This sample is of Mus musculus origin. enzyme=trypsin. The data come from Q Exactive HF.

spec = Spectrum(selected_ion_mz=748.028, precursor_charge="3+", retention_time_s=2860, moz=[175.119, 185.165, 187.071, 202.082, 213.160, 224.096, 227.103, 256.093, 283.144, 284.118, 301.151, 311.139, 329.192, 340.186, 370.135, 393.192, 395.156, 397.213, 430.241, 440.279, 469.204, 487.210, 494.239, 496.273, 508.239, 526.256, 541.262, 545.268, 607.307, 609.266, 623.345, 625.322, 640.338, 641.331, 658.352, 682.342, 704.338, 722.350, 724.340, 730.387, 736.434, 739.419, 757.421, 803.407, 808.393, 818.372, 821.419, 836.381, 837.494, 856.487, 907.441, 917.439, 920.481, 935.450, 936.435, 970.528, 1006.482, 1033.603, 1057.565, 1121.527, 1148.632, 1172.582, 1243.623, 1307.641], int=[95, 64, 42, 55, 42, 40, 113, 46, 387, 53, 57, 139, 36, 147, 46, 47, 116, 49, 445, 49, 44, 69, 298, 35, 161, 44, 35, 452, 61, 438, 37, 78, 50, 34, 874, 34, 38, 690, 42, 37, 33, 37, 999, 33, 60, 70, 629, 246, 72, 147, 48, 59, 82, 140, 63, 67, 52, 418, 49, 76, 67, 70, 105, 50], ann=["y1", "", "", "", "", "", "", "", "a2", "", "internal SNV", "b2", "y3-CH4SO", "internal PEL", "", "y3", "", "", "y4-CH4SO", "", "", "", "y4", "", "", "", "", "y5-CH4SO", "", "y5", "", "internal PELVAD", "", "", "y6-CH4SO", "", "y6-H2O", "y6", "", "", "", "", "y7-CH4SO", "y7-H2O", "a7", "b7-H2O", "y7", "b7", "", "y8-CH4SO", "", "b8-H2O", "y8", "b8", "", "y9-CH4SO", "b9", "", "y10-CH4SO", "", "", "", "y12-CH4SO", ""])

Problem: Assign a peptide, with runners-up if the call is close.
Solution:
1. FYEGPELVADSNVVLDTAM[Oxidation]R [99%]

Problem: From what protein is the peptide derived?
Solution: Cartilage oligomeric matrix protein (Comp, Q9R0G6), residues 697 to 716.

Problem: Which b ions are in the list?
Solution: b2, b7, b8 and b9.

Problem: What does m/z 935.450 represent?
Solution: m/z 935.450 represents b8, namely the first 8 residues (FYEGPELV), charge 1+.